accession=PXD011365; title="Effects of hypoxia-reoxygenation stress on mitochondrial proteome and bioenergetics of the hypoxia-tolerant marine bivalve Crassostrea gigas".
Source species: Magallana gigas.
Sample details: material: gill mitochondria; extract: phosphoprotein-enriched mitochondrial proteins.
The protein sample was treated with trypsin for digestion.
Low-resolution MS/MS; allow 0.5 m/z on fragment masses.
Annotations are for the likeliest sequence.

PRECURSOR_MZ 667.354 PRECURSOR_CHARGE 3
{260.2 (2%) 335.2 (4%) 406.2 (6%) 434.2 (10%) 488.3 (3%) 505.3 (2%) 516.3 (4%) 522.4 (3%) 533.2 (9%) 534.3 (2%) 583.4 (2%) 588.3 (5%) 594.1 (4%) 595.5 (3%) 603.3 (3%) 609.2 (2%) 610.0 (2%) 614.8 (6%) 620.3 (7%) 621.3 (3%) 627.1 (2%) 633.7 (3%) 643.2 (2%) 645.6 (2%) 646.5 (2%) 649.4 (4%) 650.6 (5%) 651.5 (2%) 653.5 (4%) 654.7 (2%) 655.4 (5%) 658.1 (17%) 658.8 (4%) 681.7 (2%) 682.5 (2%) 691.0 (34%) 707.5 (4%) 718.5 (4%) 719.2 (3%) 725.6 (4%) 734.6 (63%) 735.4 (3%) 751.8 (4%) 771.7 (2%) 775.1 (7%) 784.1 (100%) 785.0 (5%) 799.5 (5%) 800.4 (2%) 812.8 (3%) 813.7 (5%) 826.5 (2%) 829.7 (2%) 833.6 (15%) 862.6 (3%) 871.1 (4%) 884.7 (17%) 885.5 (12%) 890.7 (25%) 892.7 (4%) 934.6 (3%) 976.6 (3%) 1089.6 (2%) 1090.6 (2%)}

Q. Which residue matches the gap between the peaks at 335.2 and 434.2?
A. That is a gap of 99.0, so it matches valine (V) (residue mass 99.1).

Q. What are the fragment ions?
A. y2 +LK at 260.2, y7 at 799.5, y13++ at 691.0, y14++ +S at 734.6, y15++ +V at 784.1, y16++ +V at 833.6, y17++ +N at 890.7, b3 +GYN at 335.2, b4 +V at 434.2, b5 +V at 533.2, b6 +S at 620.3, b13++ at 658.1, b14++ +V at 707.5, b16++ +LV at 813.7, b17++ +D at 871.1, b5-NH3 at 516.3, b6-NH3 at 603.3, b5 iso1 at 534.3, b6 iso1 at 621.3, y7 iso1 at 800.4

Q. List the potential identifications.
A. GYNVVSGGTDNHLVLVDLK
Reliability: 99%

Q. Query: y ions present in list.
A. y2, y7, y13, y14, y15, y16 and y17.